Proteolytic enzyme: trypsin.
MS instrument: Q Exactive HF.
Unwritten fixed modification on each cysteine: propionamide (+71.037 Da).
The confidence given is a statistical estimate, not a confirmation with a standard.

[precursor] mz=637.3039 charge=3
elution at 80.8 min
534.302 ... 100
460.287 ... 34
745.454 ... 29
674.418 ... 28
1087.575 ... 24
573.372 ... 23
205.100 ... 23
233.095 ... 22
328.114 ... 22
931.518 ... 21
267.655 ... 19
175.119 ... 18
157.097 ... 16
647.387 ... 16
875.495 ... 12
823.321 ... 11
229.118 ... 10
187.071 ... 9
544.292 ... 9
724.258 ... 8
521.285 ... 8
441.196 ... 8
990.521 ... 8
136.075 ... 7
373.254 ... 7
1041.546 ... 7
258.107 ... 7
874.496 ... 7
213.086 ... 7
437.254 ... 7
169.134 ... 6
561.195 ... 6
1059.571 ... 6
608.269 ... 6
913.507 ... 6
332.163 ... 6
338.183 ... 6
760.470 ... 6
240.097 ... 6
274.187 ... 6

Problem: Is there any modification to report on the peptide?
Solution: No modifications to list.

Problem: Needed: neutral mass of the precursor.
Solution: It comes to 1908.890 Da, via (m/z − 1.00728) × 3.

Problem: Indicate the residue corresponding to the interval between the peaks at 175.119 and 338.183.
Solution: Difference 163.064, in line with tyrosine (Y) (residue mass 163.063).

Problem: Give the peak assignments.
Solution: 136.075 -> imm Y | 175.119 -> y1 | 187.071 -> internal GE | 213.086 -> internal PD | 229.118 -> internal DL | 240.097 -> internal EGA-H2O | 258.107 -> internal EGA | 267.655 -> y4²⁺ | 328.114 -> internal PDD | 338.183 -> y2 | 437.254 -> y3 | 441.196 -> internal PDDL | 534.302 -> y4 | 544.292 -> y9²⁺ | 561.195 -> b6 | 647.387 -> y5 | 724.258 -> b7 | 760.470 -> y6 | 823.321 -> b8 | 875.495 -> y7 | 990.521 -> y8 | 1087.575 -> y9

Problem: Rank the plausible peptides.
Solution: {"DGEGAMYVPDDLLPVYR": "very high, 99%"}
Looks chimeric with: TMVEFLEQGEATLSVVR (3+), giving 233.095 -> b2 | 274.187 -> y2 | 332.163 -> b3 | 373.254 -> y3 | 460.287 -> y4 | 573.372 -> y5 | 608.269 -> b5 | 674.418 -> y6 | 745.454 -> y7 | 874.496 -> y8 | 931.518 -> y9 | 1059.571 -> y10